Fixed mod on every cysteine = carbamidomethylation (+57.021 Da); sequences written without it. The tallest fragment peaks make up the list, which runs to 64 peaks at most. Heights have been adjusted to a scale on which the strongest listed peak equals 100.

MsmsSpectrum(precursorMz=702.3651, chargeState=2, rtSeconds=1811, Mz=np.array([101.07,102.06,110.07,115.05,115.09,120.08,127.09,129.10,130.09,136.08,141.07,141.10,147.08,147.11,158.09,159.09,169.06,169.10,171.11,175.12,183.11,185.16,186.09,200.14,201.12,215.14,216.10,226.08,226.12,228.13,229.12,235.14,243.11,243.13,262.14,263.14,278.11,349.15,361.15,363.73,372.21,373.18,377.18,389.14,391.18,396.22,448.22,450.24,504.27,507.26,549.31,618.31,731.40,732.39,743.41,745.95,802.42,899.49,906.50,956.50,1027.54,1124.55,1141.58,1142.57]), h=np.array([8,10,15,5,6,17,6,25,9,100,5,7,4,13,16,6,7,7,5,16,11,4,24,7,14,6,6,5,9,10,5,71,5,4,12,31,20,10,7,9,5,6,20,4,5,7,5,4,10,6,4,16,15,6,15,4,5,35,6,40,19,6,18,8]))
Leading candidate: VYNAGPALNLEDK (prob. 0.99)
Chemical formula: C62H98N16O21
Precursor mass error: +4.6 ppm
Explained intensity: 73%
Cleavages seen: 11 of 12
Organism: Toxoplasma gondii
Stretches of unproven order: V1-Y2
Ion assignments: 147.11 [y1] | 262.14 [y2] | 391.18 [y3] | 504.27 [y4] | 618.31 [y5] | 731.40 [y6] | 802.42 [y7] | 899.49 [y8] | 450.24 [y8^2] | 956.50 [y9] | 1027.54 [y10] | 1141.58 [y11] | 263.14 [b2] | 377.18 [b3] | 448.22 [b4] | 129.10 [y1-H2O] | 130.09 [y1-NH3] | 373.18 [y3-H2O] | 235.14 [a2] | 141.10 [internal PA-CO] | 158.09 [internal NA-CO] | 169.10 [internal PA] | 186.09 [internal NA] | 200.14 [internal LN-CO] | 215.14 [internal LE-CO] | 226.12 [internal AGP] | 228.13 [internal LN] | 243.11 [internal NAG] | 243.13 [internal LE] | 278.11 [internal YN] | 349.15 [internal YNA] | 396.22 [internal PALN] | 102.06 [E immonium] | 136.08 [Y immonium]

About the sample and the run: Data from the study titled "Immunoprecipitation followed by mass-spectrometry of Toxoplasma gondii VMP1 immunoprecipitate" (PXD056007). Species sampled: Toxoplasma gondii RH. The sample was digested using trypsin. Measured on Q Exactive HF (HCD).